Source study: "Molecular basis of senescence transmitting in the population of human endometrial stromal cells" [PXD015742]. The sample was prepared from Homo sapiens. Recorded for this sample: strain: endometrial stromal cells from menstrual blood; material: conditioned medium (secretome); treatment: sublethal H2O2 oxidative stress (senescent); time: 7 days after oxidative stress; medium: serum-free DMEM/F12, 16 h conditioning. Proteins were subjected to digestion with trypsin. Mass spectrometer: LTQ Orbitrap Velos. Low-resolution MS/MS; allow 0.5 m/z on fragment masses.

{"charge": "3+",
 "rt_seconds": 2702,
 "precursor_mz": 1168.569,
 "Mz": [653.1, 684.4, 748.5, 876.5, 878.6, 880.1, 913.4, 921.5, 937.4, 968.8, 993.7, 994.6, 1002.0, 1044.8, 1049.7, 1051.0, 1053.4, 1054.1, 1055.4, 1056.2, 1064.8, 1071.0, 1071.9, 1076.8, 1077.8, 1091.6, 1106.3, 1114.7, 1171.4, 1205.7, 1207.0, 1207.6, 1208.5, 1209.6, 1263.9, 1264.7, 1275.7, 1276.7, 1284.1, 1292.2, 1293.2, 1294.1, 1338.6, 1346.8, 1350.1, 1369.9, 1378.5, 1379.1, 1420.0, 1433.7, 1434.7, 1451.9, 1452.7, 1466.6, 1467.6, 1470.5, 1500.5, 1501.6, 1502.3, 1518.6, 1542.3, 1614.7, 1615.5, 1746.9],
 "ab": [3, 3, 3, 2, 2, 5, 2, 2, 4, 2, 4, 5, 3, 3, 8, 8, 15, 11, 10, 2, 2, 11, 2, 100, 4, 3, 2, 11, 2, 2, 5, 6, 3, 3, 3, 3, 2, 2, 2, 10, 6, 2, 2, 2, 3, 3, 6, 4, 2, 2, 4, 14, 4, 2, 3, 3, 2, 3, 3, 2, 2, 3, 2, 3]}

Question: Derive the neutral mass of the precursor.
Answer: First m/z − 1.00728, then × 3: 3502.685 Da.

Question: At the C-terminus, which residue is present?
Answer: It is arginine (R).

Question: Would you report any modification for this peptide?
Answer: Affirmative: oxidation on M6 and oxidation on M28.

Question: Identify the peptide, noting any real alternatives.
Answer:
- YLPEVM(+15.99)GDGLANQINNPEVEVDITKPDM(+15.99)TIR, probability 0.99

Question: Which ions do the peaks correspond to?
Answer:
ion	m/z
y6+	748.5
y7+	876.5
y10+	1205.7
y12+	1433.7
y15++	880.1
y19++	1114.7
y21++	1207.0
y23++	1292.2
y26++	1451.9
y29+++	1076.8
b8+	921.5
y29-NH3+++ or y29-H2O+++	1071.0

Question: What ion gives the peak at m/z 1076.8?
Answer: It is y29+++ at m/z 1076.8: the last 29 residues (PEVMGDGLANQINNPEVEVDITKPDMTIR), charge 3+.